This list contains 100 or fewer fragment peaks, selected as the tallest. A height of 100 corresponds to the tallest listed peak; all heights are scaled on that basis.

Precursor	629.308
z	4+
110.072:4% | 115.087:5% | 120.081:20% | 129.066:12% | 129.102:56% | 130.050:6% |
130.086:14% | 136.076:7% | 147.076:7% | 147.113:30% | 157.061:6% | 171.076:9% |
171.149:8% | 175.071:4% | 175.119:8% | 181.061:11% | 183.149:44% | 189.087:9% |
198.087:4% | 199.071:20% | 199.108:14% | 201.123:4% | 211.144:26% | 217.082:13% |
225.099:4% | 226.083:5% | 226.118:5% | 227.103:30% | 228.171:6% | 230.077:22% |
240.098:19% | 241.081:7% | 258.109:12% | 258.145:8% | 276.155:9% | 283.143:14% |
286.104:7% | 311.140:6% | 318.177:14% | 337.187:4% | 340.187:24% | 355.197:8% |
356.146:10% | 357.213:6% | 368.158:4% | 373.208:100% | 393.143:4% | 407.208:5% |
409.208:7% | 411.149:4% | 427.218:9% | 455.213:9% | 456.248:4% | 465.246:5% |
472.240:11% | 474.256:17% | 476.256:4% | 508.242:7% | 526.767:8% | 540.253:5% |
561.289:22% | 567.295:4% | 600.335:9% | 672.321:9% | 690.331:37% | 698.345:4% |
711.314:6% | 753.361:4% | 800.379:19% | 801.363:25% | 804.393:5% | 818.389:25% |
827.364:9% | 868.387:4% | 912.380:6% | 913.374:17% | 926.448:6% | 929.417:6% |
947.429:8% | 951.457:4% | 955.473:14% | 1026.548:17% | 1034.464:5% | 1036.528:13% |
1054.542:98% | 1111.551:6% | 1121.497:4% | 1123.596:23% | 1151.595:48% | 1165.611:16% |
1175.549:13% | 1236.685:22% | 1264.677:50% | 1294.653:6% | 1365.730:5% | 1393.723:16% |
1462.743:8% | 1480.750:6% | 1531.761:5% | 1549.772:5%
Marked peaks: 129.10 is y1-18 | 130.09 is y1-17 | 147.08 is SS-28 internal | 147.11 is y1 | 157.06 is SS-18 internal | 171.08 is ST-18 internal | 175.07 is SS internal | 189.09 is ST internal | 199.07 is ES-18 internal | 199.11 is TP internal | 211.14 is b2-17 | 217.08 is ES internal | 227.10 is PE internal | 228.17 is b2 | 240.10 is EQ-18 internal | 258.11 is EQ internal | 258.15 is y2-18 | 276.16 is y2 | 340.19 is b3-17 | 355.20 is y3-18 | 356.15 is PEE internal | 357.21 is b3 | 373.21 is y3 | 427.22 is PIES internal | 455.21 is b4-17 | 456.25 is y4-18 | 465.25 is b12(3+) | 472.24 is b4 | 474.26 is y4 | 540.25 is y19(4+) | 561.29 is y5 | 567.30 is b10-18(2+) | 600.34 is b5 | 672.32 is y6-18 | 690.33 is y6 | 800.38 is y7-18 | 801.36 is y7-17 | 818.39 is y7 | 929.42 is y8-18 | 947.43 is y8 | 955.47 is b8 | 1026.55 is a9 | 1034.46 is y9 | 1036.53 is b9-18 | 1054.54 is b9 | 1121.50 is y10 | 1123.60 is a10 | 1151.60 is b10 | 1175.55 is b21-18(2+) | 1236.69 is a11 | 1264.68 is b11 | 1365.73 is a12 | 1393.72 is b12 | 1462.74 is b13-18 | 1480.75 is b13 | 1549.77 is b14-18
Proposed peptides:
* KVEDKPEEVPIESSEQESTPEK [0.99]
PTMs: none; Monoisotopic mass: 2513.2021 Da; Share of listed intensity explained: 74%; Bond coverage: 18 of 21; Observed mass: 2513.203 Da; Residues whose order the peaks leave open: K1-V2, P6-E8

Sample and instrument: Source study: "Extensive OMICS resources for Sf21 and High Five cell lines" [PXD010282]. Organisms in this study: Spodoptera frugiperda and Trichoplusia ni. Conditions of this sample: strain: Sf21; material: cells; extract: tryptic peptides, high pH reversed-phase prefractionated; method: MaxQuant Andromeda peak list, HCD FTMS. Proteins were proteolysed with trypsin. The software merged each recognised isotope cluster into one peak at charge 1.